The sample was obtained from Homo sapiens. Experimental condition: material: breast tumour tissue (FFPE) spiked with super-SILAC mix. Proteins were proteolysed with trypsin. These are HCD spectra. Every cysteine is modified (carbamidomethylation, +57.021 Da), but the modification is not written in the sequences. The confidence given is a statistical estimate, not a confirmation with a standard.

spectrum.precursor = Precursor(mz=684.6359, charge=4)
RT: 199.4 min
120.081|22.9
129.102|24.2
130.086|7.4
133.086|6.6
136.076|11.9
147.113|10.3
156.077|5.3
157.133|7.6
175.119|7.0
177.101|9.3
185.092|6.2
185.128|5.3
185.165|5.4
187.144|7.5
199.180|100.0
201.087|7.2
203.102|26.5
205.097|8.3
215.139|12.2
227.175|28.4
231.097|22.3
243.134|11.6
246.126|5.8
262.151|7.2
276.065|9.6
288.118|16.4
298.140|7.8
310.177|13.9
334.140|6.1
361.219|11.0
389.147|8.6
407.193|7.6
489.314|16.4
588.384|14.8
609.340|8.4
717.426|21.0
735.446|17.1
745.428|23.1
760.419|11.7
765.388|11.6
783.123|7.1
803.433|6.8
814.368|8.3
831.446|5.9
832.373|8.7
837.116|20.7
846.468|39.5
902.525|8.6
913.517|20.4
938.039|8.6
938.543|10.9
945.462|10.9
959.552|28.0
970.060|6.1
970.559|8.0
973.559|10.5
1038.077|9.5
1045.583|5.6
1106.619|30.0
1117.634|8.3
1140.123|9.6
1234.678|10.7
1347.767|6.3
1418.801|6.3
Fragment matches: 175.12 y1; 262.15 y2; 361.22 y3; 489.31 y4; 588.38 y5; 717.43 y6; 846.47 y7; 959.55 y8; 1106.62 y9; 1234.68 y10; 1347.77 y11; 1418.80 y12; 902.53 y15++; 938.04 y16++; 973.56 y17++; 1038.08 y18++; 1140.12 y20++; 760.42 y20+++; 803.43 y21+++; 837.12 y22+++; 227.18 b2; 199.18 a2; 157.13 AL-CO internal; 177.10 GF-CO internal; 185.13 AL internal; 187.14 IT-CO internal; 201.09 EA internal; 203.10 TE-CO internal; 205.10 GF internal; 215.14 IT internal; 231.10 TE internal; 243.13 LE internal; 288.12 TEG internal; 334.14 EGF internal; 120.08 imm. F; 938.54 y16++ isotope
Top candidate: IITEGFEAAKEKALQFLEEVKVSR, high
Mods: none
Elemental formula: C124H203N31O38
Theoretical neutral mass: 2734.4905 Da
Bond coverage: 19 of 23
Protein: T-complex protein 1 subunit zeta (CCT6A, P40227)
Residues: 118-141
Species: Homo sapiens
Observed mass: 2734.514 Da
Residues the ladder does not order: G5-F6, K10-K12